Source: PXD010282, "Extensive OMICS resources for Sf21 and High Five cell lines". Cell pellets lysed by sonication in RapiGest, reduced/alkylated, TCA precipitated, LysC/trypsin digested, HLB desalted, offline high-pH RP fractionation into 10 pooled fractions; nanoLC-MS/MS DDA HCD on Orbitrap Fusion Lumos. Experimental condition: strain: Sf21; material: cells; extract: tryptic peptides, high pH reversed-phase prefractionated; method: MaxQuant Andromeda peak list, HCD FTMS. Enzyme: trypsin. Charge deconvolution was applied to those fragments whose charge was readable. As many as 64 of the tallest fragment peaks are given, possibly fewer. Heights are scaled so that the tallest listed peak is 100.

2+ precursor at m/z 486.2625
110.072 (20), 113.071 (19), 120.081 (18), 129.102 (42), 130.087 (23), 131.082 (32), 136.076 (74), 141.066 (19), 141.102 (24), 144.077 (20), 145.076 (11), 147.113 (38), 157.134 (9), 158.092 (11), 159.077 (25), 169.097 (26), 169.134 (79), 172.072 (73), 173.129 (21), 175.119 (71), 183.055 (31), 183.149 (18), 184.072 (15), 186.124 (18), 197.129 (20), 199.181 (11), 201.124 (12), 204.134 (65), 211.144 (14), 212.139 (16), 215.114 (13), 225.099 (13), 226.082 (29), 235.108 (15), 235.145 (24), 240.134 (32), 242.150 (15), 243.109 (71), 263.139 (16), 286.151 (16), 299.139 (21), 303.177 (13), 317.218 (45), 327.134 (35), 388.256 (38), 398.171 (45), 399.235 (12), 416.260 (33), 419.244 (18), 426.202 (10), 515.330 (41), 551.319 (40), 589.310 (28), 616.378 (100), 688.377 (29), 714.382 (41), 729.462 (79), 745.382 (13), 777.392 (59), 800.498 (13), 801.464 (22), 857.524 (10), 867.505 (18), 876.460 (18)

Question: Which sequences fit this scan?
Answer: GTVYYALGK
Estimated confidence: confident, 99%

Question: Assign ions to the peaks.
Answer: y1-H2O = 129.102 | y1-NH3 = 130.087 | a2 = 131.082 | immonium Y = 136.076 | b2-H2O = 141.066 | y1 = 147.113 | b2 = 159.077 | y2-H2O = 186.124 | y2 = 204.134 | b3-H2O = 240.134 | internal ALG = 242.150 | y3 = 317.218 | y4 = 388.256 | internal YYA = 398.171 | internal VYY = 426.202 | y5 = 551.319 | y6 = 714.382

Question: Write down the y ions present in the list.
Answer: y1, y2, y3, y4, y5 and y6.